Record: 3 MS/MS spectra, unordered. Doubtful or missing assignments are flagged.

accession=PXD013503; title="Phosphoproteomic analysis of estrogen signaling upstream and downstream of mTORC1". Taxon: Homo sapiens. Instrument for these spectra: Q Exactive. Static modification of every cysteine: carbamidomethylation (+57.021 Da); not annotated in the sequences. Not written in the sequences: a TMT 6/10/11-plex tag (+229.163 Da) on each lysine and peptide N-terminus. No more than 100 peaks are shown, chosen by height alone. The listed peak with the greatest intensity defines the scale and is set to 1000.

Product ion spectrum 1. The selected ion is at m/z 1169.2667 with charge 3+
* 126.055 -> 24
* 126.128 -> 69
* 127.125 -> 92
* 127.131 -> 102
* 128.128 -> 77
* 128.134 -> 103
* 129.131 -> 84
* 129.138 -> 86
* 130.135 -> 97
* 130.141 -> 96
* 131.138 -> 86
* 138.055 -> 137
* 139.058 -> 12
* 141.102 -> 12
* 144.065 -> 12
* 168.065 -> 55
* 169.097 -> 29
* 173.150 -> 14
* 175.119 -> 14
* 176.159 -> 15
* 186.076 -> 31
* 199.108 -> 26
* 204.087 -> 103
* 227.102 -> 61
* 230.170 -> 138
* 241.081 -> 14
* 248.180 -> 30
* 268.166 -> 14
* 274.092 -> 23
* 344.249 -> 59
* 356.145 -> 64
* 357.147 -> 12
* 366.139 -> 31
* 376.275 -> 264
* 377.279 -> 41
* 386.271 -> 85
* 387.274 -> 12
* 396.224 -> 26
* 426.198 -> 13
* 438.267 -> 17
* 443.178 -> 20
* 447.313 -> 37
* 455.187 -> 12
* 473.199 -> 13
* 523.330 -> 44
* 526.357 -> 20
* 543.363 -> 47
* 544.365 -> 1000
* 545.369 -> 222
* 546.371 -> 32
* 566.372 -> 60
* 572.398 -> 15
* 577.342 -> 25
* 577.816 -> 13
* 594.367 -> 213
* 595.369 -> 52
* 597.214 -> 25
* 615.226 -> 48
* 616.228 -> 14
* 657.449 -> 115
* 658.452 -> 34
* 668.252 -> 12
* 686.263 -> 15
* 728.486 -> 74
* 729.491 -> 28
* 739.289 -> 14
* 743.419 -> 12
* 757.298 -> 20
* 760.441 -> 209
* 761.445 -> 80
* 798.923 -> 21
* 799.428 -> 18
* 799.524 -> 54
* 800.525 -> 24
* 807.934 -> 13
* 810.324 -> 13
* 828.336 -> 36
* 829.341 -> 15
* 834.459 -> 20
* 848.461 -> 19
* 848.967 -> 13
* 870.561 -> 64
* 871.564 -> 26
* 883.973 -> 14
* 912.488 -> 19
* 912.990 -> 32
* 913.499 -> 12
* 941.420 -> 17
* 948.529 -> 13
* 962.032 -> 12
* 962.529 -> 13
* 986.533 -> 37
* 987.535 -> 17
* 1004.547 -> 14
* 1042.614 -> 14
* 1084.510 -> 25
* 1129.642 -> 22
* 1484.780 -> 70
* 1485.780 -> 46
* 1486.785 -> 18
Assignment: unassigned

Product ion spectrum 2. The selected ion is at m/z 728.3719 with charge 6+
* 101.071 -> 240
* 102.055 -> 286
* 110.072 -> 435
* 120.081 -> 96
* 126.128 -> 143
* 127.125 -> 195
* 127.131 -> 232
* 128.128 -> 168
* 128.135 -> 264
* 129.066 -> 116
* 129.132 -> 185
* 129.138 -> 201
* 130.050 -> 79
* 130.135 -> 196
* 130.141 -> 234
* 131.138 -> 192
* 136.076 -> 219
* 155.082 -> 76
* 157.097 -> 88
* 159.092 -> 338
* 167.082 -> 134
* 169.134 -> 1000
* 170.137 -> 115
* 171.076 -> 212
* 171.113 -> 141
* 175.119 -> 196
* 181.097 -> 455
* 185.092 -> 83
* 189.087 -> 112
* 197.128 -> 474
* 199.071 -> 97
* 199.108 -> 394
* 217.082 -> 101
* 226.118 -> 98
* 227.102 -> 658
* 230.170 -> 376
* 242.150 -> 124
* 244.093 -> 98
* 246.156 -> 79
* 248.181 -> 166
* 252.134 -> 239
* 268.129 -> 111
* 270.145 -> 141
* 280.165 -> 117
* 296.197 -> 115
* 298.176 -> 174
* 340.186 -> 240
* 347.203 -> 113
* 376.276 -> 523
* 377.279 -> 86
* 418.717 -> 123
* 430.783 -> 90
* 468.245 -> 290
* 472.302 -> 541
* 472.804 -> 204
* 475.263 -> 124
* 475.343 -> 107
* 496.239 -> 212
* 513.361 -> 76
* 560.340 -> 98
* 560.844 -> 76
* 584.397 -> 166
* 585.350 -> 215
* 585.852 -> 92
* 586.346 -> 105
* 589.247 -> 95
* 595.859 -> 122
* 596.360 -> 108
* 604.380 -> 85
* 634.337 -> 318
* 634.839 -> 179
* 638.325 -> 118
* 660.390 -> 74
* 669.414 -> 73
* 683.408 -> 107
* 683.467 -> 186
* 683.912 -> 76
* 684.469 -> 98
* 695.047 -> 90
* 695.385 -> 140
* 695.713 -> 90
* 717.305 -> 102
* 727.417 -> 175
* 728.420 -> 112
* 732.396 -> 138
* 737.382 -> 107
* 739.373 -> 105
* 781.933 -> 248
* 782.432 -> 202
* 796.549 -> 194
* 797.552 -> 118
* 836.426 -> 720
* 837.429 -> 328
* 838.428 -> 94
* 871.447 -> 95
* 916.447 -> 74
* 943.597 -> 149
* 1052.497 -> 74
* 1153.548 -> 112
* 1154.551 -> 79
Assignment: no confident match

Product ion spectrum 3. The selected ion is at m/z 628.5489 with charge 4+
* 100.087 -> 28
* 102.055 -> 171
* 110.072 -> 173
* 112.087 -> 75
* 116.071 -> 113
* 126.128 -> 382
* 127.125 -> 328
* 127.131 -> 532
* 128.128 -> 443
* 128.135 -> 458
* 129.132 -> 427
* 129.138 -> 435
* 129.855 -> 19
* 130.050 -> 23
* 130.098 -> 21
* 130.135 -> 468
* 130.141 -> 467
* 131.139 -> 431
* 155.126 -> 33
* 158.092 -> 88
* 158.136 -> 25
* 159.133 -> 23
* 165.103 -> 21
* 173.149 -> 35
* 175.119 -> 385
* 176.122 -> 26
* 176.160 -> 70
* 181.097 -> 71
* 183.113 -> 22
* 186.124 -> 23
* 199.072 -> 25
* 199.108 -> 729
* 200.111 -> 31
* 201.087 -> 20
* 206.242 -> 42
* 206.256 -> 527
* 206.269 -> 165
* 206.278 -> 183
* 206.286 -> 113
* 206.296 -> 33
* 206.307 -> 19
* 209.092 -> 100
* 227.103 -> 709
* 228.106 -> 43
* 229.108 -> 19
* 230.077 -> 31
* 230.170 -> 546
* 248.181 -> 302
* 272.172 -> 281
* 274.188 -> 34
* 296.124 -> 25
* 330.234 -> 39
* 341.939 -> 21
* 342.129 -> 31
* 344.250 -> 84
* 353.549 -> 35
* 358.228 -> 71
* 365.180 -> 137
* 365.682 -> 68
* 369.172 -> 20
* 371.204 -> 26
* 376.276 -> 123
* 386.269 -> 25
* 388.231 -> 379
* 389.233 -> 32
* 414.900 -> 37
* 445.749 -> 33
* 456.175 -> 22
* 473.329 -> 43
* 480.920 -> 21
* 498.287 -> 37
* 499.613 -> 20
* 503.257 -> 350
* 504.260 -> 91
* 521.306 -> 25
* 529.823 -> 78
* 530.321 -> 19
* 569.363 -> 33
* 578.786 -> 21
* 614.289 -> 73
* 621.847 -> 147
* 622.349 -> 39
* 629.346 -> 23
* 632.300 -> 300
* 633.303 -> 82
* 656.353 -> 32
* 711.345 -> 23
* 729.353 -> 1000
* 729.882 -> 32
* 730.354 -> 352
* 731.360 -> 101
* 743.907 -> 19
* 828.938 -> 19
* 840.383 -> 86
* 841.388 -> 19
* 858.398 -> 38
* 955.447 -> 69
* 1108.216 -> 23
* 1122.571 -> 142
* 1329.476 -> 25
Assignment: RKAEDS(+79.97)DSEPEPEDNVR
Match confidence: fairly high
Alternatives: RKAEDSDS(+79.97)EPEPEDNVR - very low
Peak assignments under the best match:
| m/z | ion |
|---|---|
| 175.119 | y1 |
| 274.188 | y2 |
| 388.231 | y3 |
| 503.257 | y4 |
| 632.300 | y5 |
| 729.353 | y6 |
| 365.180 | y6^2 |
| 858.398 | y7 |
| 955.447 | y8 |
| 386.269 | b1 |
| 529.823 | b5^2 |
| 353.549 | b5^3 |
| 158.092 | y1-NH3 |
| 371.204 | y3-NH3 |
| 614.289 | y5-H2O |
| 711.345 | y6-H2O |
| 840.383 | y7-H2O |
| 521.306 | b5-NH3^2 |
| 621.847 | b7-H3PO4^2 |
| 729.882 | b9-H3PO4^2 |
| 342.129 | int(PED) |
| 456.175 | int(PEDN) |
| 102.055 | imm E |
| 112.087 | imm R-NH3 |
| 230.170 | intact tag |
| 126.128 | tag reporter |
| 127.125 | tag reporter |
| 127.131 | tag reporter |
| 128.128 | tag reporter |
| 128.135 | tag reporter |
| 129.132 | tag reporter |
| 129.138 | tag reporter |
| 130.135 | tag reporter |
| 130.141 | tag reporter |
| 131.139 | tag reporter |
| 176.122 | y1 M+1 |
| 365.682 | y6^2 M+1 |
| 389.233 | y3 M+1 |
| 504.260 | y4 M+1 |
| 530.321 | b5^2 M+1 |
| 622.349 | b7-H3PO4^2 M+1 |
| 633.303 | y5 M+1 |
| 730.354 | y6 M+1 |
| 731.360 | y6 M+2 |
| 841.388 | y7-H2O M+1 |